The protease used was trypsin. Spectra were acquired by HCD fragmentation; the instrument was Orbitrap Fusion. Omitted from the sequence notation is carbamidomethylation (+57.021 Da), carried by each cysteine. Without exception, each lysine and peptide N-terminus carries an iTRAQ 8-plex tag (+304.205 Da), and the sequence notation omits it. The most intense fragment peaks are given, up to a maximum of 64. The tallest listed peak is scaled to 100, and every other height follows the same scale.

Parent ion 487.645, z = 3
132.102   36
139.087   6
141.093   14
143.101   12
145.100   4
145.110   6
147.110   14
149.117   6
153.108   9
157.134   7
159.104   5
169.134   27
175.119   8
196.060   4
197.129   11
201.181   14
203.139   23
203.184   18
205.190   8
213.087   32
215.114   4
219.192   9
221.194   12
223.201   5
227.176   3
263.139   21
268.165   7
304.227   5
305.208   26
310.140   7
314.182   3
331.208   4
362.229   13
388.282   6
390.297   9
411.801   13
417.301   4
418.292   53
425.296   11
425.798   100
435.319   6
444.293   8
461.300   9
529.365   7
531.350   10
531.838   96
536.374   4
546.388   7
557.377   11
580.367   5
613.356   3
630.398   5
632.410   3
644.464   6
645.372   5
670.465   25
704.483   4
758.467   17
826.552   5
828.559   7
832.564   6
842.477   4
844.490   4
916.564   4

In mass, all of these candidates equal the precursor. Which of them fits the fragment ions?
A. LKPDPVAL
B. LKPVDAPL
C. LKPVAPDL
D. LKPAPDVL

A, that is, LKPDPVAL. Matching b and y ions: 6 for A, 3 for B, 3 for C and 3 for D.

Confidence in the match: 98%
Fragment assignments: 132.102: y1, 203.139: y2, 268.165: internal-PVA, 310.140: internal-PDP, 390.297: a1, 418.292: b1, 425.798: b2++, 531.838: b4++, 580.367: b5++